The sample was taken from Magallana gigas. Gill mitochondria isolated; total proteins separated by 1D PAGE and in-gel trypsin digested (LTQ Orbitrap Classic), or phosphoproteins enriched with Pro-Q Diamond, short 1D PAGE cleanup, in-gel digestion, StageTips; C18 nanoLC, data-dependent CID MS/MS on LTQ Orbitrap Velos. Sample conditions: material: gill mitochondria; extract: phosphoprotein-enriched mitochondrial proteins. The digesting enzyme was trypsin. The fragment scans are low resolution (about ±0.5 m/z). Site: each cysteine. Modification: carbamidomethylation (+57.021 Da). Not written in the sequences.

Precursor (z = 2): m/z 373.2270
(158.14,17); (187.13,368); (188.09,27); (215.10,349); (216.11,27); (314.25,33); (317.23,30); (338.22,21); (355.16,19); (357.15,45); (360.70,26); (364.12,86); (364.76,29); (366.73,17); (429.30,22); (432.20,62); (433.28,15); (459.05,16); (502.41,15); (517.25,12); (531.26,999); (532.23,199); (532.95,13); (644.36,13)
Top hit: TLVDIGK
Confidence: 0.99
Modified residues: none
Molecular formula: C33H60N8O11
Theoretical neutral mass: 744.4382 Da
Error: +1.7 ppm
Bonds covered: 3 of 6
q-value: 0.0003
Neutral mass: 744.439 Da
Matched peaks:
m/z 187.13: a2
m/z 215.10: b2
m/z 314.25: b3
m/z 317.23: y3
m/z 364.12: prec-H2O++
m/z 429.30: b4
m/z 432.20: y4
m/z 433.28: y4 isotope
m/z 531.26: y5
m/z 532.23: y5 isotope